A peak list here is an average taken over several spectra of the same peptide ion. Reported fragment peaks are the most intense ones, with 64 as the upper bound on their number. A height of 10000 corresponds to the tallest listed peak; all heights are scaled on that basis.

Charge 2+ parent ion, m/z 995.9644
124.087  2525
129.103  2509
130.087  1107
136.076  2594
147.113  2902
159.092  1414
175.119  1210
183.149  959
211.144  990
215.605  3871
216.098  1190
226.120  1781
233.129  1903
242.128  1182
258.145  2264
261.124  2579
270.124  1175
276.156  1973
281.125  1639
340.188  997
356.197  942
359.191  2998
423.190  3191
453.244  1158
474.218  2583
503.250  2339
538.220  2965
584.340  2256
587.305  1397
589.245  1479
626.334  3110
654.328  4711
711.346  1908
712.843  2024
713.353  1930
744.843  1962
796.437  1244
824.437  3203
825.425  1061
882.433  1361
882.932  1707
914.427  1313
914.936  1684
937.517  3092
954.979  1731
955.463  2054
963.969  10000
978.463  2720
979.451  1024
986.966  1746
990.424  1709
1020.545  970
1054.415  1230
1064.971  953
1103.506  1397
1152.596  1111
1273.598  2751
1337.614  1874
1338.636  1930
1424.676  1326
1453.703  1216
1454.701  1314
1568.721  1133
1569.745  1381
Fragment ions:
147.113: y1 +K
276.156: y2 +E
423.190: y3 +M(+15.99)
538.220: y4 +D
1054.415: y8
1337.614: y11 +GII
744.843: y12 2+ +H(+14.02)
914.427: y15 2+ +PIE
261.124: b2 +YP
503.250: b4 +IE
654.328: b5 +H(+14.02)
711.346: b6 +G
824.437: b7 +I
937.517: b8 +I
1152.596: b10 +TN
1453.703: b12 +WD
1568.721: b13 +D
129.103: y1-H2O
130.087: y1-NH3
258.145: y2-H2O
359.191: y3-CH4SO
474.218: y4-CH4SO
589.245: y5-CH4SO
990.424: y8-CH4SO
1103.506: y9-CH4SO
1273.598: y11-CH4SO
1424.676: y12-CH4SO
712.843: y12-CH4SO 2+
882.433: y15-CH4SO 2+
356.197: b3-H2O
1020.545: b9-H2O
233.129: a2
626.334: a5
796.437: a7
963.969: precursor-CH4SO 2+
986.966: precursor-H2O 2+
183.149: internal-PI-CO
211.144: internal-PI
216.098: internal-TN
281.125: internal-EH(+14.02)
340.188: internal-PIE
136.076: immonium Y
159.092: immonium W
713.353: y12-CH4SO 2+ 13C
882.932: y15-CH4SO 2+ 13C
914.936: y15 2+ 13C
1338.636: y11 13C
1454.701: b12 13C
1569.745: b13 13C
First choice: YPIEH(+14.02)GIITNWDDM(+15.99)EK 0.99
Explained intensity: 80% | Backbone bonds with an ion: 12 of 15 | Residues the ladder does not order: I3-E4, T9-N10, W11-D12

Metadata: The sample is from Escherichia coli. For these spectra the fragmentation method was HCD.